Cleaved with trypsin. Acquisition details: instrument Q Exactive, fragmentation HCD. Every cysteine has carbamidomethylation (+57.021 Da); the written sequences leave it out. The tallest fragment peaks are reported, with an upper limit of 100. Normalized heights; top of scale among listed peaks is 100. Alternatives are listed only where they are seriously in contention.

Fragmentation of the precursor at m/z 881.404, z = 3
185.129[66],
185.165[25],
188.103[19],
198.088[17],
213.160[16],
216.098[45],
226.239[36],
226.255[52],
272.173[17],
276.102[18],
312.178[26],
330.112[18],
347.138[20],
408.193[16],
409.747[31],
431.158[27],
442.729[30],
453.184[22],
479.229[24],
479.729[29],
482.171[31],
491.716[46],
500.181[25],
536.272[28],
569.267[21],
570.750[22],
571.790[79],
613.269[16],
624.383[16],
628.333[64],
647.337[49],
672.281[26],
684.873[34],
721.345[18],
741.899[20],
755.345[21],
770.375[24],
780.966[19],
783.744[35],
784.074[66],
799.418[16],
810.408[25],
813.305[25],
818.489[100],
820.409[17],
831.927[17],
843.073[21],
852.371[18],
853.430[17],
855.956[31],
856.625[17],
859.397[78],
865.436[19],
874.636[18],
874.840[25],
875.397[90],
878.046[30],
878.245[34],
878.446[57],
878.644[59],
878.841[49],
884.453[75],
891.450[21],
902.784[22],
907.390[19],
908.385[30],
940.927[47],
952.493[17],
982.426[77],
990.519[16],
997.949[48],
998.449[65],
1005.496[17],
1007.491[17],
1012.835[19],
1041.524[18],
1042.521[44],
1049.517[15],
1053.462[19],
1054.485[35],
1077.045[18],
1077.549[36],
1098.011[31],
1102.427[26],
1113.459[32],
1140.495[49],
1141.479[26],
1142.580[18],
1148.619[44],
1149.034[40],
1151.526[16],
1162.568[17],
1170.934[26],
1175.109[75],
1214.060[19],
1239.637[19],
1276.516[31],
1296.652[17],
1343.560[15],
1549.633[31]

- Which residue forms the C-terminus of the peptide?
  Arginine [R].

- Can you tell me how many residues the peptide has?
  Number of residues: 23.

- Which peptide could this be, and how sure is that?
  QSMTSLNYPFYAVSAPAS[Phospho]PTHHR
Match probability: 98%
Other contenders: none close

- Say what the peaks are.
  y2+ 312.178, y5+ 647.337, y8+ 982.426, y8++ 491.716, y9+ 1053.462, y10+ 1140.495, y10++ 570.750, y15++ 859.397, y16++ 940.927, y17++ 997.949, y18++ 1054.485, y19++ 1098.011, y21++ 1214.060, b2+ 216.098, b3+ 347.138, y8-H3PO4+ 884.453, y8-H3PO4++ 442.729, y10-H3PO4+ 1042.521, y15-H3PO4++ 810.408, y18-H3PO4++ 1005.496, b2-H2O+ 198.088, b3-NH3+ 330.112, b4-NH3+ 431.158, b8-H2O+ 907.390, b8-NH3+ 908.385, b10-H2O+ 1151.526, a2+ 188.103, prec-H2O+++ 875.397, int. YPF 408.193, int. PFYA 479.229, y17++ M+1 998.449
Probably mixed in: LVSWYDNEWGYSSR [z=2] - b2+ 213.160, y5+ 569.267, y6+ 755.345, y9+ 1113.459, y10+ 1276.516, y12+ 1549.633